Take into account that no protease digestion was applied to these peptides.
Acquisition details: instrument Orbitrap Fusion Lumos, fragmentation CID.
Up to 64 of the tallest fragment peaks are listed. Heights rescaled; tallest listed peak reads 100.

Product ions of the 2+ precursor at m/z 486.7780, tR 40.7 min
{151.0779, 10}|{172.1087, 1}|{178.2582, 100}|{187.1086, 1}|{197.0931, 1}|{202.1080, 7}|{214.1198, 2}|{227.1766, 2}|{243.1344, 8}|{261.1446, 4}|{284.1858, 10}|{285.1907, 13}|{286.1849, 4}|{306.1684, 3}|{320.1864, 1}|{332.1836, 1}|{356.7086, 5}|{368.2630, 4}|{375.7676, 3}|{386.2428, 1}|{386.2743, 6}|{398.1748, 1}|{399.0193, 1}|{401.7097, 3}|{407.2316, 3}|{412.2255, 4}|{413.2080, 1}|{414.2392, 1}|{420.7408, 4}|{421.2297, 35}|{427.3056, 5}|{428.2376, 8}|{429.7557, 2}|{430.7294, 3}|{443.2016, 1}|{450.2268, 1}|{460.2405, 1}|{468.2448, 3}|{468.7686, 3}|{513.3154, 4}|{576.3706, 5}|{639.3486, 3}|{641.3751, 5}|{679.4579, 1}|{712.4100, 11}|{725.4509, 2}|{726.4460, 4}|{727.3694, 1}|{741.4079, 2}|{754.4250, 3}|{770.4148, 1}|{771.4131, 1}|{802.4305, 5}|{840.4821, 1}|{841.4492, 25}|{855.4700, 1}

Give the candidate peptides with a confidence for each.
RLSGVQAEL (confidence 98%)

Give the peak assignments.
b8 2+ = 421.23 | b8 = 841.45 | b7 = 712.41 | y2-H2O = 243.13 | b6 = 641.38 | b7 2+ = 356.71 | b5 = 513.32 | b8-H2O 2+ = 412.23 | y2 = 261.14 | y4 = 460.24 | y3 = 332.18

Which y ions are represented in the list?
y2, y3 and y4.

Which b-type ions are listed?
b5, b6, b7 and b8.

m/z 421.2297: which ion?
That's b8 2+ at m/z 421.2297, in other words the first 8 residues (RLSGVQAE), charge 2+.